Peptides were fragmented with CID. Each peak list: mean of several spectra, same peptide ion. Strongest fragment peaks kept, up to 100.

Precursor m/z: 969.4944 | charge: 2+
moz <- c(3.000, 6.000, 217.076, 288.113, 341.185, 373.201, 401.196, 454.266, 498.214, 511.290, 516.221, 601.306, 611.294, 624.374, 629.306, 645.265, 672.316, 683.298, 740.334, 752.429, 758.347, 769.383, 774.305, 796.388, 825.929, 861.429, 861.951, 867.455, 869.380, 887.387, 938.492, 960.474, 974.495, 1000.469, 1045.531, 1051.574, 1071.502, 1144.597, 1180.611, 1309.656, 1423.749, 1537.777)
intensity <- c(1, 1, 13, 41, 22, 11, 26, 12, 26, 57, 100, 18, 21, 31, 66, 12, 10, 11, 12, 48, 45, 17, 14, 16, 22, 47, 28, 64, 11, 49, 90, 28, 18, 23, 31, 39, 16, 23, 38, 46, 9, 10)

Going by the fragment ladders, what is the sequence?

The 2+ precursor at m/z 969.4944 corresponds to a neutral mass of 1936.974 Da.

Series: y; read from: C-terminus; start: water plus a proton (19.018):
y 341.185: +322.167 = residues not identified by this step
y 454.266: +113.081 = L/I
y 511.290: +57.024 = G
y 624.374: +113.084 = L/I
y 752.429: +128.055 = Q
y 867.455: +115.026 = D
y 938.492: +71.037 = A
y 1051.574: +113.082 = L/I
y 1180.611: +129.037 = E
y 1309.656: +129.045 = E
y 1537.777: +228.121 = possibly D + L/I, or E + V
End of the y ladder to MH+: 400.20 = residues not identified by this step

The b ions, taken from the N-terminus, build up from a proton (1.007):
b2 217.076: +216.069 = possibly D + T, or E + S
b3 288.113: +71.037 = A
b4 401.196: +113.083 = L/I
b5 516.221: +115.025 = D
b6 629.306: +113.085 = L/I
b7 758.347: +129.041 = E
b8 887.387: +129.040 = E
b9 1000.469: +113.082 = L/I
b10 1071.502: +71.033 = A

The steps fix <216.069>ALDLEELADQLGL<322.167>, where a mass stands for residues that they leave open. Each L may be isoleucine.

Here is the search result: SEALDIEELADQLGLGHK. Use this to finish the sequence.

SE weighs 216.075, for the gap of 216.069.
GHK weighs 322.175, for the gap of 322.167.
Whole peptide: calculated 1936.974 Da, measured 1936.974.

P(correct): 0.99
Interpreted peaks: [(217.076, "b2"), (288.113, "b3"), (341.185, "y3"), (373.201, "a4"), (401.196, "b4"), (454.266, "y4"), (498.214, "b5-H2O"), (511.290, "y5"), (516.221, "b5"), (601.306, "a6"), (611.294, "b6-H2O"), (624.374, "y6"), (629.306, "b6"), (740.334, "b7-H2O"), (752.429, "y7"), (758.347, "b7"), (769.383, "y14++"), (825.929, "y15++"), (867.455, "y8"), (869.380, "b8-H2O"), (887.387, "b8"), (938.492, "y9"), (960.474, "prec-H2O++"), (1000.469, "b9"), (1051.574, "y10"), (1071.502, "b10"), (1180.611, "y11"), (1309.656, "y12"), (1537.777, "y14")]